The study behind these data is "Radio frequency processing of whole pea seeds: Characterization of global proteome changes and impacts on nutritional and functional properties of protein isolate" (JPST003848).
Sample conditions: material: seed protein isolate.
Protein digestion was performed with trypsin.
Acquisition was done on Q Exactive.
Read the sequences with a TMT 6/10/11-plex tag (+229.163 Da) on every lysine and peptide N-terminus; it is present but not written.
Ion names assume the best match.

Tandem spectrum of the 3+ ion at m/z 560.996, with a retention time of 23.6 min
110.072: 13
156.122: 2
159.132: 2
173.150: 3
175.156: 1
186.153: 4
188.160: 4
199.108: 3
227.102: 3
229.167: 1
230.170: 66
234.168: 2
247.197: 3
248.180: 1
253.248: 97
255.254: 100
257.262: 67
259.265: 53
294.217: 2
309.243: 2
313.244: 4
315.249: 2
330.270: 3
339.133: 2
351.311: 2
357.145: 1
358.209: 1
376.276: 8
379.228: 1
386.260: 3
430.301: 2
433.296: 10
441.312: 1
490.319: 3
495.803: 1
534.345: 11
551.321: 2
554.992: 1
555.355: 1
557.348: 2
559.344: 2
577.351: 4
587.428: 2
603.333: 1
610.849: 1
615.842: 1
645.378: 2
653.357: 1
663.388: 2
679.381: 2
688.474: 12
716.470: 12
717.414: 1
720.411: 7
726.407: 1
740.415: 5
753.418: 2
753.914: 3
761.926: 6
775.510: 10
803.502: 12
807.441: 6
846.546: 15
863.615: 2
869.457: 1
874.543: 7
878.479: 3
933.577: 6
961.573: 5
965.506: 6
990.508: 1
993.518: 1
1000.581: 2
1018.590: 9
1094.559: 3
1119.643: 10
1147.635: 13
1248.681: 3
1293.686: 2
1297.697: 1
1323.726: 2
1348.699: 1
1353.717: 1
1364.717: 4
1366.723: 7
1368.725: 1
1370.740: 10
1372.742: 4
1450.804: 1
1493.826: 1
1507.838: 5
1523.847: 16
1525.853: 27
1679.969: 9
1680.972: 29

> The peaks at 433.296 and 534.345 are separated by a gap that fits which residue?
Observed difference: 101.049. Matching residue: threonine (T). Residue mass: 101.048.

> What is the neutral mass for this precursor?
Neutral mass: 1679.966 Da; formula: (m/z − 1.00728) × 3.

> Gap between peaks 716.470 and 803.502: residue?
Delta = 87.032; match: serine (S) (residue mass 87.032).

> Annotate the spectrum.
* 376.276 = y1 +K
* 433.296 = y2 +G
* 534.345 = y3 +T
* 663.388 = y4 +E
* 720.411 = y5 +G
* 807.441 = y6 +S
* 878.479 = y7 +A
* 965.506 = y8 +S
* 1094.559 = y9 +E
* 587.428 = b1 +K
* 294.217 = b1(2+)
* 716.470 = b2 +E
* 803.502 = b3 +S
* 874.543 = b4 +A
* 961.573 = b5 +S
* 1018.590 = b6 +G
* 1147.635 = b7 +E
* 1248.681 = b8 +T
* 653.357 = b9(2+) +G
* 645.378 = y4-H2O
* 1000.581 = b6-H2O
* 615.842 = b8-H2O(2+)
* 688.474 = a2
* 775.510 = a3
* 846.546 = a4
* 933.577 = a5
* 1119.643 = a7
* 554.992 = precursor-H2O(3+)
* 1680.972 = precursor
* 230.170 = cleaved tag

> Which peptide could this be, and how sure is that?
KESASGETGK
Match confidence: firm, 99%

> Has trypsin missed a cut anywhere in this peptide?
Missed cleavage count: 1; located after K1.